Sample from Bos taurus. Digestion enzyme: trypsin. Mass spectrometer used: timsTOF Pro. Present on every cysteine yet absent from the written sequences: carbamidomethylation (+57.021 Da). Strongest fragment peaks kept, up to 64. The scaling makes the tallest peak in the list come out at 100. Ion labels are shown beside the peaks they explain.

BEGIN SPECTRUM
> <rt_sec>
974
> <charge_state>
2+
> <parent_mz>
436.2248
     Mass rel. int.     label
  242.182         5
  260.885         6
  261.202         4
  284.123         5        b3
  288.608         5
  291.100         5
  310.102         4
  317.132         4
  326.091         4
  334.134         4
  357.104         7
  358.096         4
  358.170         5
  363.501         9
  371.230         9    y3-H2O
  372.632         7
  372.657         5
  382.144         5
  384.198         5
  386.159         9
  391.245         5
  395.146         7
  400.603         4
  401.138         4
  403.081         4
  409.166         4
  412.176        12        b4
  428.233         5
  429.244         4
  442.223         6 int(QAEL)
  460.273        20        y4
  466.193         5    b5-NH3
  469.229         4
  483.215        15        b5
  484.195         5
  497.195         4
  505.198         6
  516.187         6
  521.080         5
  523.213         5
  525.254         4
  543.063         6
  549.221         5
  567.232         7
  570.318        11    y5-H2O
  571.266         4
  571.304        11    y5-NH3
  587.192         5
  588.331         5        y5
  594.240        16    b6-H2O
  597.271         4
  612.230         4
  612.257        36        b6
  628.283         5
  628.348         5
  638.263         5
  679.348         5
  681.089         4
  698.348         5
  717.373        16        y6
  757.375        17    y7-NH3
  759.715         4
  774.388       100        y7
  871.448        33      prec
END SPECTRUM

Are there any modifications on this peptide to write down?
Modifications to report: none.

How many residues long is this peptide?
8 residues.

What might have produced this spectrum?
PGEQAELK - very strong, 99%

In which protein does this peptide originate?
Hypoxia up-regulated protein 1 (HYOU1, A0A3Q1MJM1), residues 663 to 670.

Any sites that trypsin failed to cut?
No missed cleavages.

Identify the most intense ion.
Assignment for m/z 774.388: y7, i.e. the last 7 residues (GEQAELK), charge 1+.

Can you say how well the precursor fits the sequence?
theoretical_mz=436.2296; error=-11.1 ppm.